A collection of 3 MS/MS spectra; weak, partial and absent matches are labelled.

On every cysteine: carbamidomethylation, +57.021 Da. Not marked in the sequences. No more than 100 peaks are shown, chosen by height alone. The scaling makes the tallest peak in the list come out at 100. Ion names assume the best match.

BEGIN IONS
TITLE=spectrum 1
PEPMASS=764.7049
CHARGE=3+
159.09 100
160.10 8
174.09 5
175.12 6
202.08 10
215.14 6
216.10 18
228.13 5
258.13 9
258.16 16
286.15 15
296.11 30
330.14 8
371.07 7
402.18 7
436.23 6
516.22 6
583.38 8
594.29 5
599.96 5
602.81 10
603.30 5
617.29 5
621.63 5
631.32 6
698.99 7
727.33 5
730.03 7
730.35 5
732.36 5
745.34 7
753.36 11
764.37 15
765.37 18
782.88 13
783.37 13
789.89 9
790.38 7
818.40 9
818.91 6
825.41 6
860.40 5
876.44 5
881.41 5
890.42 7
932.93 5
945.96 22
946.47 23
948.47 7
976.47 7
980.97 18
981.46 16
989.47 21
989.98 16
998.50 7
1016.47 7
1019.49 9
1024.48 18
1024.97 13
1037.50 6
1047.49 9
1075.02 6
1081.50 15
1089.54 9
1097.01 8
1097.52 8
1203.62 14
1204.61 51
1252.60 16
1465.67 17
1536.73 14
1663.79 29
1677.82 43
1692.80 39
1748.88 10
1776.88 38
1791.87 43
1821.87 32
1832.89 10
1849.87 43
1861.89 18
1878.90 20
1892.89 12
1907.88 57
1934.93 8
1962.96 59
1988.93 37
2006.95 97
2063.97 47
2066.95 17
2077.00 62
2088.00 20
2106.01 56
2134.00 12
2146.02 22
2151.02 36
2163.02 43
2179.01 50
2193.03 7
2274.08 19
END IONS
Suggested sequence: unassigned

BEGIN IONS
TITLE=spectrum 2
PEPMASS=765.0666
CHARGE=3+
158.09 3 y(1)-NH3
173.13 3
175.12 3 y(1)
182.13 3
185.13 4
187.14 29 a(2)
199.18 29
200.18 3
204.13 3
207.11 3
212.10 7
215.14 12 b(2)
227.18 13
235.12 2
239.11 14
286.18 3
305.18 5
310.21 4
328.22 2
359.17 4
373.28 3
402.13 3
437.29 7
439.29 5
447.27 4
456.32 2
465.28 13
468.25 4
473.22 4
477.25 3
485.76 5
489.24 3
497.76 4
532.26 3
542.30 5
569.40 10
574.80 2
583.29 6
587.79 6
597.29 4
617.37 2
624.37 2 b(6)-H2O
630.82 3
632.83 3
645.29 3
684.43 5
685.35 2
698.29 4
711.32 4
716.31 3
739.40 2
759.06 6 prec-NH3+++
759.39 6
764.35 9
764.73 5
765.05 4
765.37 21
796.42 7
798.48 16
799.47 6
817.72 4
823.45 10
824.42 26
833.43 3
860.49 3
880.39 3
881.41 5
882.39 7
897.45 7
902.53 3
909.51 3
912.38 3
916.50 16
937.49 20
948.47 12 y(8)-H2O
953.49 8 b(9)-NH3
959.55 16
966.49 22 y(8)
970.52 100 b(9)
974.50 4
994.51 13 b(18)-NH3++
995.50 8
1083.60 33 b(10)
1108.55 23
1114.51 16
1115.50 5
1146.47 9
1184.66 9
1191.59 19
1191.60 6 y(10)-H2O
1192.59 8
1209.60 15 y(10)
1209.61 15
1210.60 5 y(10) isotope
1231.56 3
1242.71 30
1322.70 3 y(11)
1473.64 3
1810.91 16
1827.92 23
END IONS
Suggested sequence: LTNVTLEQALDKICGNFSLR at M+1
Assignment confidence: 35%
Close rivals: n/a

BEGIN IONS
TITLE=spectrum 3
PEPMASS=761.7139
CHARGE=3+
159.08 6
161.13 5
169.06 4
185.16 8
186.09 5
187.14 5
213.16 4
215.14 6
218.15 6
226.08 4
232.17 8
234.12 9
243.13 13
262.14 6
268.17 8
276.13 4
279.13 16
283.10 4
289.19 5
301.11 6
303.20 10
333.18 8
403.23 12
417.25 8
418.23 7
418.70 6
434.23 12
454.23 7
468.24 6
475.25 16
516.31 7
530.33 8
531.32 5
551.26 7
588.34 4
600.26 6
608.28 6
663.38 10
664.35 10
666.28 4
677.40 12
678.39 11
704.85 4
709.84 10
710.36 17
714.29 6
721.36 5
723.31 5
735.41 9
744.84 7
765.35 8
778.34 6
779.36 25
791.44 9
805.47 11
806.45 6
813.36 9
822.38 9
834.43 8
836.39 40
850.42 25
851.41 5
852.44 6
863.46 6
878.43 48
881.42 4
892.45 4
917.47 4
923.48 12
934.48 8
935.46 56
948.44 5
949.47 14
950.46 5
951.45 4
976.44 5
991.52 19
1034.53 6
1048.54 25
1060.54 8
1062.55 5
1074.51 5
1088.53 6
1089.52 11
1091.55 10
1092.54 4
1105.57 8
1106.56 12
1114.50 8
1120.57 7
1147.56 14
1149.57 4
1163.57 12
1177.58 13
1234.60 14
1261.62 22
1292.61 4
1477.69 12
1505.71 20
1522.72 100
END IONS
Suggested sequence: none found

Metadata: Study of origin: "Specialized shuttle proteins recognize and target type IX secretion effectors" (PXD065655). Sample source (organism): Flavobacterium johnsoniae. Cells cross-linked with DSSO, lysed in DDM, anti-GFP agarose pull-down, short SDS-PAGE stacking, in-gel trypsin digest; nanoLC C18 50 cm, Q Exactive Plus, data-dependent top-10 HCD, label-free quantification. The sample: strain: CJ1827 (streptomycin-resistant derivative of ATCC 17061); material: cell lysate; medium: Casitone Yeast Extract (CYE); extract: anti-GFP co-immunoprecipitation after DSSO cross-linking. Protease used: trypsin. These spectra were measured on Q Exactive Plus. These are deconvoluted peaks, so an ion of higher charge, the precursor included, can appear at its 1+ m/z.